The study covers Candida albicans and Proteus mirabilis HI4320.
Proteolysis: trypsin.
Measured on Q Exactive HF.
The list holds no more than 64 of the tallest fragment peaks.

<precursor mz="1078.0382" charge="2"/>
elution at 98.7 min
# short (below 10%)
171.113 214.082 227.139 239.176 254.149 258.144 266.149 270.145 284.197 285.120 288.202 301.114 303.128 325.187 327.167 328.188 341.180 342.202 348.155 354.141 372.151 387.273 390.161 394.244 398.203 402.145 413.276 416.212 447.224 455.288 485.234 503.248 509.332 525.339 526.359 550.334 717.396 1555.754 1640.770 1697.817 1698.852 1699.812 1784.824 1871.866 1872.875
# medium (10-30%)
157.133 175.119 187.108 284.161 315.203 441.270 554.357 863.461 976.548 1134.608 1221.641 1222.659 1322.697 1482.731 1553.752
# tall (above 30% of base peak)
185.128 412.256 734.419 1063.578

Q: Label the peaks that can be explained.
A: 175.119 y(1) | 288.202 y(2) | 387.273 y(3) | 550.334 y(4) | 734.419 y(6) | 863.461 y(7) | 976.548 y(8) | 1063.578 y(9) | 1134.608 y(10) | 1221.641 y(11) | 1322.697 y(12) | 1482.731 y(13) | 1553.752 y(14) | 1640.770 y(15) | 1697.817 y(16) | 1784.824 y(17) | 1871.866 y(18) | 185.128 b(2) | 284.197 b(3) | 717.396 y(6)-NH3 | 157.133 a(2) | 171.113 internal AV | 187.108 internal VS | 258.144 internal AVS | 303.128 internal SGSA | 348.155 internal PSY | 447.224 internal PSYV | 1872.875 y(18) iso1

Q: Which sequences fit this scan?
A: LAVSSGSAC(cam)TSASLEPSYVLR
Posterior probability: 0.99

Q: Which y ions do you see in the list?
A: y1, y2, y3, y4, y6, y7, y8, y9, y10, y11, y12, y13, y14, y15, y16, y17 and y18.

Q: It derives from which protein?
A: Cysteine desulfurase IscS (iscS, B4EZU8, Proteus mirabilis), residues 320 to 340.

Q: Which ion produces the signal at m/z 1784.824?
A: m/z 1784.824 represents y(17), namely the last 17 residues (SGSACTSASLEPSYVLR), charge 1+.